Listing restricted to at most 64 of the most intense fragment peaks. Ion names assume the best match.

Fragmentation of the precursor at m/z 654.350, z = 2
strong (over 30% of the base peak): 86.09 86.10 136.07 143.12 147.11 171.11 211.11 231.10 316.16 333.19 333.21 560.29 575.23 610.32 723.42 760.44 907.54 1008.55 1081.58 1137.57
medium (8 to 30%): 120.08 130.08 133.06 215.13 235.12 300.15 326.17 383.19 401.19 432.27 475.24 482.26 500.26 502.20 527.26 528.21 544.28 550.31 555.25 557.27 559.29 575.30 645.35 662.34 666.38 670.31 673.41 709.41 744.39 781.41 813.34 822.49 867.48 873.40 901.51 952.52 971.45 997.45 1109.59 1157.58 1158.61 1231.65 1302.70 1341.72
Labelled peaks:
ion	m/z
Imm-L/I	86.09
a2	143.12
y8	1008.55
y6	760.44
y2	333.19
y9	1137.57
y2-17	316.16
y1	147.11
y9-18(2+)	560.29
b3	300.15
y3	432.27
b4-18	383.19
prec-18(2+)	645.35
y5	673.41
Assignment: GLETFSQLVWK [confident]
Elemental formula: C62H94N14O17 | Monoisotopic mass: 1306.6921 Da | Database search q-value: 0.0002 | Protein match: Beta-hexosaminidase subunit alpha (HEXA, P06865) | Protein positions: 138-148 | Organism: Homo sapiens | Measured neutral mass: 1306.685 Da

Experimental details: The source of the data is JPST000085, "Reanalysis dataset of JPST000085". Sample organism: Homo sapiens. iPSC (585A1) protein digest analysed without prefractionation on a 2-m monolithic silica C18 capillary column, TripleTOF 5600; searched with ProteinPilot, X!Tandem and Comet against UniProt/Swiss-Prot human, 1% FDR. Sample details: strain: 585A1 induced pluripotent stem cell line; material: cells. Cleaved with trypsin. Recorded on TripleTOF 5600.